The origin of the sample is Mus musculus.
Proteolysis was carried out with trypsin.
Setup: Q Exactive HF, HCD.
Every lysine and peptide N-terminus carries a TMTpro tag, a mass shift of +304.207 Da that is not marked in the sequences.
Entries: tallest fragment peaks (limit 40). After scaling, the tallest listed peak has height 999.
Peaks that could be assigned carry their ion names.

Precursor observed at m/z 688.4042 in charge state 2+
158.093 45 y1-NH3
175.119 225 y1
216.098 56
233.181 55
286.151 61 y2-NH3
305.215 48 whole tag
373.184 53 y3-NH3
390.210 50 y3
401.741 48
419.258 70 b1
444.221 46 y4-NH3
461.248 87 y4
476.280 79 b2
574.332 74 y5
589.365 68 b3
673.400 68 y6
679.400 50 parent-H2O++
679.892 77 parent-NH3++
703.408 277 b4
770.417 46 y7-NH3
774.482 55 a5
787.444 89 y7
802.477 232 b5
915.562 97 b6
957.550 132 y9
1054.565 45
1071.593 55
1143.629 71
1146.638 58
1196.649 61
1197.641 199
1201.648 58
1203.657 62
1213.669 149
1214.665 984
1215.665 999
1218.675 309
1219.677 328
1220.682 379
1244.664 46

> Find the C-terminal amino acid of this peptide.
It is arginine (R).

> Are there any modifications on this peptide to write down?
Modifications to report: none.

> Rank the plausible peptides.
NGINVIASQR
Probability correct: 99%

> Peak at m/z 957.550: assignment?
The peak at m/z 957.550 belongs to y9, i.e. the last 9 residues (GINVIASQR), charge 1+.

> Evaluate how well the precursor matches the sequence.
Calculated m/z 688.4025 implies an error of +2.5 ppm.